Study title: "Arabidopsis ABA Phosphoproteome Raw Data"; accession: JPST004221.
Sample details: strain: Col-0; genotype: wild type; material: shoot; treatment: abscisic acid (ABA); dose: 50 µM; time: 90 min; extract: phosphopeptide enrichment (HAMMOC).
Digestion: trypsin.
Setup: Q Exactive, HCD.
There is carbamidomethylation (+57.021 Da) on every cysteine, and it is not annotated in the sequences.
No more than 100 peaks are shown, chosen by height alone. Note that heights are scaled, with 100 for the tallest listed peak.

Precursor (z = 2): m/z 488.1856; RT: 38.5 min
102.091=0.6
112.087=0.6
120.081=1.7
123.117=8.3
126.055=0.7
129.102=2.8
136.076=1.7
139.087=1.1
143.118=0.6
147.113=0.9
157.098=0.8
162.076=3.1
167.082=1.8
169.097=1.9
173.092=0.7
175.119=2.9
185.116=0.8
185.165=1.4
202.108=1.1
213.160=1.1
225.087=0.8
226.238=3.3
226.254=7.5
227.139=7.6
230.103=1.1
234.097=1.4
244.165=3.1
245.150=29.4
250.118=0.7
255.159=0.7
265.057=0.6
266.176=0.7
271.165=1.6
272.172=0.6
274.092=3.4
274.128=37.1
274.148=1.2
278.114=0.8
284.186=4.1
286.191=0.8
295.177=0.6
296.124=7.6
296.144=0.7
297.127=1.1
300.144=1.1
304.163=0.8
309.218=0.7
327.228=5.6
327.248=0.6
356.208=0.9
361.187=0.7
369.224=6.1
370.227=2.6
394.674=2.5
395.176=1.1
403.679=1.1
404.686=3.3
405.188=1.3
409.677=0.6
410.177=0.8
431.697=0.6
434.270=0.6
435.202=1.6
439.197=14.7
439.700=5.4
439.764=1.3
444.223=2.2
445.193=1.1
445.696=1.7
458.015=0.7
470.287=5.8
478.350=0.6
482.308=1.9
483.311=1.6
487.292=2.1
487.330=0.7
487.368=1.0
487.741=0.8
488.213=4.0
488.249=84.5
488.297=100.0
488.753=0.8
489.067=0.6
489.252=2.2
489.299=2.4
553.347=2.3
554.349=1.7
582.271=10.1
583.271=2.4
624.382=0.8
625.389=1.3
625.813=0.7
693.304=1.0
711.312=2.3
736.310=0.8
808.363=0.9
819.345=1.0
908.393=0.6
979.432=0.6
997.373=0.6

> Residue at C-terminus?
R, arginine.

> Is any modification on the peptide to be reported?
Yes, the following: phosphorylation on S1.

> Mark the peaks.
175.119 → y1 +R
304.163 → y2 +E
435.202 → y3 +M
582.271 → y4 +F
711.312 → y5 +E
808.363 → y6 +P
404.686 → y6^2
265.057 → b2 +S[Phospho]P
693.304 → y5-18
167.082 → b2-98
296.124 → b3-98
439.197 → prec-98^2
112.087 → immonium R-17
120.081 → immonium F
297.127 → b3-98 M+1
405.188 → y6^2 M+1
439.700 → prec-98^2 M+1
583.271 → y4 M+1

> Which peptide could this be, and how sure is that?
S[Phospho]PEFMER
Chance of being right: 99%
Runners-up: n/a

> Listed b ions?
b2.

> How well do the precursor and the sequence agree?
With a calculated m/z of 488.1857, the error comes to -0.2 ppm.

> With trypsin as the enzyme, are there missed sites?
Zero missed sites.

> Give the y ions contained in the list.
y1, y2, y3, y4, y5 and y6.